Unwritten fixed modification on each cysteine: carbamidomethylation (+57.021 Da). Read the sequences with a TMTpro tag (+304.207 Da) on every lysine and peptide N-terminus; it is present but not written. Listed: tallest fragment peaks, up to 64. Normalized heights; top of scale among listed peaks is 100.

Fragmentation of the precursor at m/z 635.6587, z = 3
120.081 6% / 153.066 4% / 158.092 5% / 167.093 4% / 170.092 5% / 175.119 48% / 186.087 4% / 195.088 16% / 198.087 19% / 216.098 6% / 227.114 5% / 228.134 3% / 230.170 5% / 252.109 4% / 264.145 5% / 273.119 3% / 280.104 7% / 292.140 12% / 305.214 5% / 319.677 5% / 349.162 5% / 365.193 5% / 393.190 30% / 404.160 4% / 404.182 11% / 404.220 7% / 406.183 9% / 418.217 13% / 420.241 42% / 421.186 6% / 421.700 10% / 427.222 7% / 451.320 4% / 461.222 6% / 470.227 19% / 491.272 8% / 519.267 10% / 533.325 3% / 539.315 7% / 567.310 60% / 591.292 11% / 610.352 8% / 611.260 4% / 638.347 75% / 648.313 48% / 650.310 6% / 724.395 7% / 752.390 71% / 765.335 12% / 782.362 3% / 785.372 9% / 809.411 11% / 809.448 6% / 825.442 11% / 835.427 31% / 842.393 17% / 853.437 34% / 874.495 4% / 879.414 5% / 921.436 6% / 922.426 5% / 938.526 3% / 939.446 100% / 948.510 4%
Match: DFANTIPGHGGIMDR (prob. 99%)
PTMs: only the fixed ones
Elemental formula: C76[13C]7H130N22[15N]2O25S
Monoisotopic mass: 1903.9535 Da
Bonds covered: 12 of 14
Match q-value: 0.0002
Neutral mass: 1903.954 Da
Stretches of unproven order: G11-I12, M13-D14
Peaks accounted for: {"y1 +R": 175.119, "y3 +MD": 421.186, "y5 +GI": 591.292, "y6 +G": 648.313, "y7 +H": 785.372, "y7^2": 393.190, "y8 +G": 842.393, "y8^2": 421.700, "y9 +P": 939.446, "y9^2": 470.227, "b1 +D": 420.241, "b2 +F": 567.310, "b3 +A": 638.347, "b4 +N": 752.390, "b5 +T": 853.437, "y1-NH3": 158.092, "y2-NH3": 273.119, "y3-NH3": 404.160, "y9-H2O": 921.436, "y9-NH3": 922.426, "y9-H2O^2": 461.222, "b5-H2O": 835.427, "b6-H2O": 948.510, "a2": 539.315, "a3": 610.352, "a4": 724.395, "a5": 825.442, "int GH-CO": 167.093, "int AN": 186.087, "int GH": 195.088, "int NT-H2O": 198.087, "int NT": 216.098, "int GGI": 228.134, "int GHG": 252.109, "int PGH": 292.140, "int PGHG": 349.162, "int HGGI": 365.193, "int PGHGG": 406.183, "int PGHGGI": 519.267, "Imm-F": 120.081, "tag ion": 305.214}

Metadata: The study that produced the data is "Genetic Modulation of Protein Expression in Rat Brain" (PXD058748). The material is from Rattus norvegicus. Sample conditions: material: whole brain. Enzyme used for proteolysis: trypsin. Instrument: Orbitrap Fusion; fragmentation: HCD.